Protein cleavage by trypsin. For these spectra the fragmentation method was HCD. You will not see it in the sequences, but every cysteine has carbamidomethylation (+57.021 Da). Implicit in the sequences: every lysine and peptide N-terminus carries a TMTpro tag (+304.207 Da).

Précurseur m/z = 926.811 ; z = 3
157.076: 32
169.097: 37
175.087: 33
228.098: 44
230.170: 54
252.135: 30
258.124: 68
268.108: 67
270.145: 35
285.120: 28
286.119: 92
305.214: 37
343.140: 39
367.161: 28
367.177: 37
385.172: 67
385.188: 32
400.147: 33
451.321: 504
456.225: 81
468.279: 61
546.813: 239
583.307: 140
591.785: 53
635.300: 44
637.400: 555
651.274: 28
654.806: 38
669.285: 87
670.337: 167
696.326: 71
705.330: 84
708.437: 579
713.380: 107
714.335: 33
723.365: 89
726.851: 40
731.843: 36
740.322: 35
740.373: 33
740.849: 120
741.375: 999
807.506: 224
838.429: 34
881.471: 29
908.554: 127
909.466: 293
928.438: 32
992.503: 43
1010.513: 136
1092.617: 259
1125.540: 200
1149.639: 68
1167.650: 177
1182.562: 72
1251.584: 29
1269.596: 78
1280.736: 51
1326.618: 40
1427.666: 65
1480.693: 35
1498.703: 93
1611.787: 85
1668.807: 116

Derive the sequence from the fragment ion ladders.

Charge 3+ and m/z 926.811 put the neutral mass of the precursor at 2777.411 Da.

y fragments, read from the C-terminus, starting with one water and one proton (19.018):
y1 451.321: +432.303 = K(+304.21)
y2 637.400: +186.079 = W
y3 708.437: +71.037 = A
y4 807.506: +99.069 = V
y5 908.554: +101.048 = T
y7 1167.650: +259.096 = tentatively C(+57.02) + V, or M + Q, order unknown
y8 1280.736: +113.086 = L/I
What remains between the final y ion and the whole peptide (MH+)? 1497.68 = an unassigned stretch

b ladder, read from the N-terminal end, beginning with a proton (1.007):
b1 468.279: +467.272 = Y with the terminal +304.21
b2 583.307: +115.028 = D
b3 670.337: +87.030 = S
b4 741.375: +71.038 = A
b5 838.429: +97.054 = P
b6 909.466: +71.037 = A
b7 1010.513: +101.047 = T
b8 1125.540: +115.027 = D
b9 1182.562: +57.022 = G
b10 1269.596: +87.034 = S
b11 1326.618: +57.022 = G
b12 1427.666: +101.048 = T
b13 1498.703: +71.037 = A
b14 1611.787: +113.084 = L/I
b15 1668.807: +57.020 = G

The complement of y 908.554 lies 202.06 from b 1668.807: tentatively A + M, or D + S, order unknown

Result: YDSAPATDGSGTALG[202.06 Da]TVAWK, incomplete where a mass is shown. L = Leu or Ile.

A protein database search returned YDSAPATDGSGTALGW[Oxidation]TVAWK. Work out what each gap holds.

W[Oxidation] accounts for the 202.06 gap (calc. 202.074).
Total: 2777.416 Da calculated, 2777.411 Da from the precursor.

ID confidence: 90%
Assigned peaks: 169.097 internal AP | 252.135 internal PAT-H2O | 258.124 internal AW | 270.145 internal PAT | 305.214 cleaved tag | 385.172 internal PATD | 451.321 y1 | 468.279 b1 | 546.813 y6-H2O(2+) | 583.307 b2 | 637.400 y2 | 670.337 b3 | 708.437 y3 | 713.380 a4 | 723.365 b4-H2O | 741.375 b4 | 807.506 y4 | 838.429 b5 | 881.471 a6 | 908.554 y5 | 909.466 b6 | 992.503 b7-H2O | 1010.513 b7 | 1092.617 y6-H2O | 1125.540 b8 | 1149.639 y7-H2O | 1167.650 y7 | 1182.562 b9 | 1251.584 b10-H2O | 1269.596 b10 | 1280.736 y8 | 1326.618 b11 | 1427.666 b12 | 1480.693 b13-H2O | 1498.703 b13 | 1611.787 b14 | 1668.807 b15